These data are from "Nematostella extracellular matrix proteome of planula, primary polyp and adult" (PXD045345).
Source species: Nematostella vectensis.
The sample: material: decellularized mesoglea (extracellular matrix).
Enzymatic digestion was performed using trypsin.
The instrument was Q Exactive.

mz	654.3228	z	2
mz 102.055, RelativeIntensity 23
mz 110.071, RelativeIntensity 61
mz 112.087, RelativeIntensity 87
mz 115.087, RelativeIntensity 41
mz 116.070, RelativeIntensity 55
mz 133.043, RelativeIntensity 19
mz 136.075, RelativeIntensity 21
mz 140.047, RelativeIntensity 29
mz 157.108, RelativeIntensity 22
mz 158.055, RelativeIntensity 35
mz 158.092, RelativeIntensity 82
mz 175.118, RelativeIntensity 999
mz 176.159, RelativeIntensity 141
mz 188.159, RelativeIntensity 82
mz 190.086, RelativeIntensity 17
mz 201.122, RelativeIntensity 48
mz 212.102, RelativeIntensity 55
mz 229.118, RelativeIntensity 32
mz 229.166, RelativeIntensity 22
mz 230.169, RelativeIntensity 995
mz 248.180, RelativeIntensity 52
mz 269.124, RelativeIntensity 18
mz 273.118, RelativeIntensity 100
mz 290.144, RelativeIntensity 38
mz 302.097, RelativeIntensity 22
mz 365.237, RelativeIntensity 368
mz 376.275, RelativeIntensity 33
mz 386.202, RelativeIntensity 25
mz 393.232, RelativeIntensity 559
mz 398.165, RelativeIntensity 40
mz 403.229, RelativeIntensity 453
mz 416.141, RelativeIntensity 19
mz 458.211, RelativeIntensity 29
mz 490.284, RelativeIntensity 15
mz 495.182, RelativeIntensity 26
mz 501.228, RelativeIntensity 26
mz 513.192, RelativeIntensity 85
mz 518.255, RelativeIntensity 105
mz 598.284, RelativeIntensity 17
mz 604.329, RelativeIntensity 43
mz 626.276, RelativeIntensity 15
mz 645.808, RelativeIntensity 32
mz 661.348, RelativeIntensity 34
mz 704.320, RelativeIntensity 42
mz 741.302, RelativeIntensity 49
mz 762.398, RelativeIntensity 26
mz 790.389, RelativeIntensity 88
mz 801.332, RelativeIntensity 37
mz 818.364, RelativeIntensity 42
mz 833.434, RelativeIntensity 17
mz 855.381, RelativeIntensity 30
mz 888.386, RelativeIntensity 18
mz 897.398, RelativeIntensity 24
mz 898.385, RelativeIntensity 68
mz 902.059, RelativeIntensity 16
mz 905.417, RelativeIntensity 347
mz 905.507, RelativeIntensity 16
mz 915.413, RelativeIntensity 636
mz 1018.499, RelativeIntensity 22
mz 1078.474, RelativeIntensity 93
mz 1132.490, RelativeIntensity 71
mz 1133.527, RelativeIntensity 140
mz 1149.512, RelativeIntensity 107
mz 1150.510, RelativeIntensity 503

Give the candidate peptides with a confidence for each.
* [+229.1629]-YPNGEDIDR (confidence 99%)

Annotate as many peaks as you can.
175.118 = y1; 230.169 = intact tag; 915.413 = y8; 393.232 = b1; 403.229 = y3; 365.237 = a1; 905.417 = b6; 1133.527 = b8; 518.255 = y4; 273.118 = y2-NH3; 790.389 = b5; 112.087 = imm(R-NH3); 513.192 = int(PNGED); 158.092 = y1-NH3; 898.385 = y8-NH3; 212.102 = int(PN); 201.122 = int(DI-CO); 604.329 = b3; 704.320 = y6; 818.364 = y7; 398.165 = int(PNGE); 290.144 = y2; 801.332 = y7-NH3; 661.348 = b4; 645.808 = p-NH3++; 229.118 = int(DI); 458.211 = y8++; 501.228 = y4-NH3; 762.398 = a5; 386.202 = y3-NH3; 897.398 = y8-H2O; 102.055 = imm(E); 1018.499 = b7; 302.097 = int(GED); 157.108 = y1-H2O; 136.075 = imm(Y); 416.141 = int(NGED); 888.386 = b6-NH3; 269.124 = int(PNG); 626.276 = int(PNGEDI); 490.284 = b2